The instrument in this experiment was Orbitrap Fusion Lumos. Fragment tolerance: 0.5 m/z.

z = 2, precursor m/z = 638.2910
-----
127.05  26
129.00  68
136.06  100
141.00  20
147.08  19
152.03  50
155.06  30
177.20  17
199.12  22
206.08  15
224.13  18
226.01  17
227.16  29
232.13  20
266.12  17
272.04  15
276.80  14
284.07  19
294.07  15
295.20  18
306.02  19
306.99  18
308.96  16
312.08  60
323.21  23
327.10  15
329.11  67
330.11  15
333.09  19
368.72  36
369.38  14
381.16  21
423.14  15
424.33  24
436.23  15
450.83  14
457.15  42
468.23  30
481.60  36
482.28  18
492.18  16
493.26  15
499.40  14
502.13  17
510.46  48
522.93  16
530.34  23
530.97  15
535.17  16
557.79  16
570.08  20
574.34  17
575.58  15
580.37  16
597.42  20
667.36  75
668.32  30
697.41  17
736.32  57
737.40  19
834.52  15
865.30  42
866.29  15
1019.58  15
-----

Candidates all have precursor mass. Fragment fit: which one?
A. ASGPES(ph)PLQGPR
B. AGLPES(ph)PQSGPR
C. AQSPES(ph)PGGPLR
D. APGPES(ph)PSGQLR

A

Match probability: 99%
Peaks accounted for: y2 +PR = 272.04 | y3 +G = 329.11 | y4 +Q = 457.15 | y5 +L = 570.08 | y6 +P = 667.36 | y9²⁺ +PES(ph) = 530.97 | y7-H3PO4 = 736.32 | y7-H3PO4²⁺ = 368.72 | y8-H3PO4 = 865.30 | y10-H3PO4 = 1019.58 | y10-H3PO4²⁺ = 510.46 | b2-H2O = 141.00 | b4-H2O = 295.20 | y6 isotope = 668.32 | y7-H3PO4 isotope = 737.40 | y8-H3PO4 isotope = 866.29